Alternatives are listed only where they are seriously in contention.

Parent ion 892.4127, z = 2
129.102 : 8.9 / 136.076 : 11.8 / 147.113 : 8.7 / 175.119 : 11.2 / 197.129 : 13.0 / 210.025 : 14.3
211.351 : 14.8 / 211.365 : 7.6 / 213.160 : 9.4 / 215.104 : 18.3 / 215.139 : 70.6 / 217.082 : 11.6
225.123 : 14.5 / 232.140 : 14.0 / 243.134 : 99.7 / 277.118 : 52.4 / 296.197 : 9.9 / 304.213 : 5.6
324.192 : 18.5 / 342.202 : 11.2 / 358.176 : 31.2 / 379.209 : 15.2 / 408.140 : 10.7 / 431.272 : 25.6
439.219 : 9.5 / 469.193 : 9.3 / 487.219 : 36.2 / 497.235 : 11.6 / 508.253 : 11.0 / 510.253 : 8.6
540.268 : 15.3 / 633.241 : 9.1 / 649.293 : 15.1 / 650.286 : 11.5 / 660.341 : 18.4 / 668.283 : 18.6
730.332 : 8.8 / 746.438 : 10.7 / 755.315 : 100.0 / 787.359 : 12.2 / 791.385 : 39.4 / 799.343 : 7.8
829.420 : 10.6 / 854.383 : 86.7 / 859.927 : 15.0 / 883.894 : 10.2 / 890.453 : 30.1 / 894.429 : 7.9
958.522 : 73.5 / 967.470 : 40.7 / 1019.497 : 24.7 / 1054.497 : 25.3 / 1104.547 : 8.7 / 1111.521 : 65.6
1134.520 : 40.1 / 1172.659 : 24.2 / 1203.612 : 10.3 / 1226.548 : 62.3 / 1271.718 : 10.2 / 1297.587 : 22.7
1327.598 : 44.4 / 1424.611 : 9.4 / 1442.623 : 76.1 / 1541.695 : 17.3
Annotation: 175.119 y1 +R; 232.140 y2 +G; 379.209 y3 +F; 508.253 y4 +E; 668.283 y5 +C[Carbamidomethyl]; 755.315 y6 +S; 854.383 y7 +V; 967.470 y8 +I; 1054.497 y9 +S; 1111.521 y10 +G; 1226.548 y11 +D; 1327.598 y12 +T; 1442.623 y13 +D; 1541.695 y14 +V; 243.134 b2 +EL; 342.202 b3 +V; 730.332 b7; 1424.611 y13-H2O; 225.123 b2-H2O; 324.192 b3-H2O; 439.219 b4-H2O; 540.268 b5-H2O; 799.343 b8-H2O; 215.139 a2; 883.894 prec-NH3^2; 213.160 internal-LV; 215.104 internal-VD; 217.082 internal-DT; 277.118 internal-EF
Top candidate: ELVDTDGSIVSC[Carbamidomethyl]EFGR (0.99)
Elemental formula: C74H118N20O29S | Calculated monoisotopic mass: 1782.8094 Da | Mass error: +0.8 ppm | Matched intensity: 61% | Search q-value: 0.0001 | Taxon: Synechocystis sp. | Order not fixed by the main ion series: E1-L2

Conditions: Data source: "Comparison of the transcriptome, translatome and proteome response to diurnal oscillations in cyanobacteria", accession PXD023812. Derived from Synechocystis sp. PCC 6803 substr. GT-I. Sample details: strain: PCC 6803 substrain GT-I; material: cells; medium: BG-11; setting: turbidostat photobioreactor, artificial day-night light regime, 7% CO2. Digestion: trypsin. Which instrument and fragmentation? Q Exactive HF and HCD.